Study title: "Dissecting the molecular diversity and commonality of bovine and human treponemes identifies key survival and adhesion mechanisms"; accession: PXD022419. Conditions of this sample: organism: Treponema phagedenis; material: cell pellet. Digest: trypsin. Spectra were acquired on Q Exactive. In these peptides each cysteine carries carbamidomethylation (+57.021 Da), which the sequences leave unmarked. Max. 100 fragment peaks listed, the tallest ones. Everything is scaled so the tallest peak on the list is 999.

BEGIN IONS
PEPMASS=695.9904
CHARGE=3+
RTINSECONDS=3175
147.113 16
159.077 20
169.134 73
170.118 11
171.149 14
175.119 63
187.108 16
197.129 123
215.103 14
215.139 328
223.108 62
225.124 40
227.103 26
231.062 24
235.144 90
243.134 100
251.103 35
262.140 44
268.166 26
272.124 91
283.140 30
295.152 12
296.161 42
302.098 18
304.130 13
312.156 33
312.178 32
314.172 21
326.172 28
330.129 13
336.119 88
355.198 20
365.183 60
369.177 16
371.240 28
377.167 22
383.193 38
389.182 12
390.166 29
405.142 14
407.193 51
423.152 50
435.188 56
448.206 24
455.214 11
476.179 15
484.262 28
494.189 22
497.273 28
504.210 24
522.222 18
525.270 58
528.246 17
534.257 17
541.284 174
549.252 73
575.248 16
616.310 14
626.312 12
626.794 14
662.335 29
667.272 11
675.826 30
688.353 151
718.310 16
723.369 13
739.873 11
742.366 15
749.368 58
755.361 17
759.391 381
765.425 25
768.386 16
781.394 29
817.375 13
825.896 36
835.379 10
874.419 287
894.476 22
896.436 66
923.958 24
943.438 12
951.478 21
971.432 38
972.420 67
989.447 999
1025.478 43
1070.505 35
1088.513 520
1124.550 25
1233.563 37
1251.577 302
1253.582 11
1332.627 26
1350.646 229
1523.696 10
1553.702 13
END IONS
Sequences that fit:
  ELASYGDVYVN(deam)DAFGTAHR 99%
Mods: deamidation on N11; Chemical formula: C92H132N24O32; Calculated monoisotopic mass: 2084.9439 Da; Matched intensity: 74%; Backbone bonds with an ion: 13 of 18; Neutral mass: 2084.949 Da; Order taken from the database: E1-L2, S4-D7, T16-A17
Fragment ions: 159.077 -> internal AS; 175.119 -> y1; 187.108 -> internal DV-CO; 215.103 -> internal DV; 215.139 -> a2; 223.108 -> internal SY-CO; 225.124 -> b2-H2O; 231.062 -> internal N(deam)D; 243.134 -> b2; 251.103 -> internal SY; 262.140 -> y5-H2O 2+; 272.124 -> internal GDV; 295.152 -> y2-NH3; 296.161 -> b3-H2O; 302.098 -> internal N(deam)DA; 312.178 -> y2; 314.172 -> b3; 330.129 -> internal VN(deam)D; 336.119 -> internal YGD; 383.193 -> b4-H2O; 423.152 -> internal SYGD; 435.188 -> internal YGDV; 484.262 -> y4; 541.284 -> y5; 675.826 -> y12 2+; 688.353 -> y6; 718.310 -> b7-H2O; 742.366 -> y7-NH3; 759.391 -> y7; 817.375 -> b8-H2O; 835.379 -> b8; 874.419 -> y8; 971.432 -> y9-H2O; 972.420 -> y9-NH3; 989.447 -> y9; 1070.505 -> y10-H2O; 1088.513 -> y10; 1233.563 -> y11-H2O; 1251.577 -> y11; 1332.627 -> y12-H2O; 1350.646 -> y12